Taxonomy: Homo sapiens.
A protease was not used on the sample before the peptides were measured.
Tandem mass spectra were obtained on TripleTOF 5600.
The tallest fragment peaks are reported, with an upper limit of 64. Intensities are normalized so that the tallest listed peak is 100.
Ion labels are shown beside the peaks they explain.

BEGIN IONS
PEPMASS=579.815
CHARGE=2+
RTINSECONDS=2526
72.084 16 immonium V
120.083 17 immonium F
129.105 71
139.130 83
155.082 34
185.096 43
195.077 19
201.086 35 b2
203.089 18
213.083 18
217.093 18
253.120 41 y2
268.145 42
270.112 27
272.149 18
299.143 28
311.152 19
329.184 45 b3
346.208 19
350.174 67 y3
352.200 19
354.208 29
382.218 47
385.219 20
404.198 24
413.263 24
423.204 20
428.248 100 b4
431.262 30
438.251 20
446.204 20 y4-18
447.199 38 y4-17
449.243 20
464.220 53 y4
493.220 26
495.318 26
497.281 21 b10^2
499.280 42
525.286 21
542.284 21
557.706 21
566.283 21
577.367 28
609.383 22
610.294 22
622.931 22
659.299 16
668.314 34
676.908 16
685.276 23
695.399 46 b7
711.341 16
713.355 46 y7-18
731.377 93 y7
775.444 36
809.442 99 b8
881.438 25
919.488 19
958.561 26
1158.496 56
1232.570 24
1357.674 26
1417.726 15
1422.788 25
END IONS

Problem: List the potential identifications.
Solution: AEKVPGINPSF
Reliability: 99%

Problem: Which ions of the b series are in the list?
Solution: b2, b3, b4, b7, b8 and b10.

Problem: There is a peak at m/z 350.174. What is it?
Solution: At m/z 350.174: y3, corresponding to the last 3 residues (PSF), charge 1+.

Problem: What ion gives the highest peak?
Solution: What appears at m/z 428.248 is b4, namely the first 4 residues (AEKV), charge 1+.